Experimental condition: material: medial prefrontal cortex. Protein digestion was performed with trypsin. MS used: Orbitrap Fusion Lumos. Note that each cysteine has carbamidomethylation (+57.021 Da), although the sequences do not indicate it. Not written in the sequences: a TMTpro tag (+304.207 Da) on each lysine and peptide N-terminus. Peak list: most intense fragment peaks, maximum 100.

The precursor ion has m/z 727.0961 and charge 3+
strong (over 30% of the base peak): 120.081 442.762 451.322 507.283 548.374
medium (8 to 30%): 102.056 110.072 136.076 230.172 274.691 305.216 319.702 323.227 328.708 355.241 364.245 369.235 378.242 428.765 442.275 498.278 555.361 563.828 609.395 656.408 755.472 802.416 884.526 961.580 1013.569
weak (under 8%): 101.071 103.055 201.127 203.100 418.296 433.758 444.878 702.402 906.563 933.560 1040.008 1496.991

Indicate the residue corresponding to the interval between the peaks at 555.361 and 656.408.
Between the peaks lies a gap of 101.047, matching threonine (T), for which the residue mass is 101.048.

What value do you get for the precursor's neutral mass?
Taking the proton mass 1.00728 off the m/z and then multiplying by 3 gives 2178.266 Da.

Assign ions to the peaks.
451.322 (y1) | 548.374 (y2) | 274.691 (y2²⁺) | 906.563 (y6) | 442.275 (b1) | 555.361 (b2) | 656.408 (b3) | 328.708 (b3²⁺) | 755.472 (b4) | 378.242 (b4²⁺) | 884.526 (b5) | 442.762 (b5²⁺) | 1013.569 (b6) | 507.283 (b6²⁺) | 563.828 (b7²⁺) | 319.702 (b3-H2O²⁺) | 369.235 (b4-H2O²⁺) | 433.758 (b5-H2O²⁺) | 498.278 (b6-H2O²⁺) | 102.056 (E immonium) | 110.072 (H immonium) | 120.081 (F immonium) | 305.216 (cleaved tag)

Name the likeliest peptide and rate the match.
  HLTVEELFGTSLPK - 99%